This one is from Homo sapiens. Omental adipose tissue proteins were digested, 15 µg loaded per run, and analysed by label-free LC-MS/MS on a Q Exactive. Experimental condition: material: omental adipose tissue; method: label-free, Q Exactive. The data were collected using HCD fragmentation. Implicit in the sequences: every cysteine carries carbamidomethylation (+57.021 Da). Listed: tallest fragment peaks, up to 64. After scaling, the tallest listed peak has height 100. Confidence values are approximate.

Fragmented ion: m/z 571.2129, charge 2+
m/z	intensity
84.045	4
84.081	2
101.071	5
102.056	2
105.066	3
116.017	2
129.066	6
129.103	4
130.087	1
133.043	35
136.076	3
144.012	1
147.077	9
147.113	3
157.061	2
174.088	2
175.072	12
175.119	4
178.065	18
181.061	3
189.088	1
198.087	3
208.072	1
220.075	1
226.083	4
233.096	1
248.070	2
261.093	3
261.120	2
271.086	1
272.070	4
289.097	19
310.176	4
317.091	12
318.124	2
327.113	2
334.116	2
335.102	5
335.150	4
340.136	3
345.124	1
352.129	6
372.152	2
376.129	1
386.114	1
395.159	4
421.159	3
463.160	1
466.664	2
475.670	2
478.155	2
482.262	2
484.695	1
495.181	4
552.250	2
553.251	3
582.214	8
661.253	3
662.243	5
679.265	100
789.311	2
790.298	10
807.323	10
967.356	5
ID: SSCQPSCCR (almost certain, 99%)
PTMs: only the fixed ones
Elemental formula: C40H68N16O17S3
Calculated mass: 1140.4110 Da
Matched intensity: 73%
Cleavages seen: 7 of 8
Precursor neutral mass: 1140.411 Da
Peak assignments:
84.045	4	imm(Q-NH3)
84.081	2	none
101.071	5	imm(Q)
102.056	2	none
105.066	3	none
116.017	2	none
129.066	6	none
129.103	4	none
130.087	1	none
133.043	35	imm(C(cam))
136.076	3	none
144.012	1	none
147.077	9	a2
147.113	3	none
157.061	2	b2-H2O
174.088	2	none
175.072	12	b2
175.119	4	y1
178.065	18	none
181.061	3	none
189.088	1	none
198.087	3	none
208.072	1	none
220.075	1	internal SC-CO
226.083	4	none
233.096	1	none
248.070	2	internal SC
261.093	3	none
261.120	2	none
271.086	1	none
272.070	4	none
289.097	19	internal CQ
310.176	4	none
317.091	12	b3-H2O
318.124	2	y2-NH3
327.113	2	internal PSC-H2O
334.116	2	none
335.102	5	b3
335.150	4	y2
340.136	3	y5++
345.124	1	internal PSC
352.129	6	none
372.152	2	none
376.129	1	internal SCQ
386.114	1	none
395.159	4	y6-H2O++
421.159	3	none
463.160	1	b4
466.664	2	none
475.670	2	y7-NH3++
478.155	2	y3-NH3
482.262	2	none
484.695	1	none
495.181	4	y3
552.250	2	none
553.251	3	none
582.214	8	y4
661.253	3	y5-H2O
662.243	5	y5-NH3
679.265	100	y5
789.311	2	y6-H2O
790.298	10	y6-NH3
807.323	10	y6
967.356	5	y7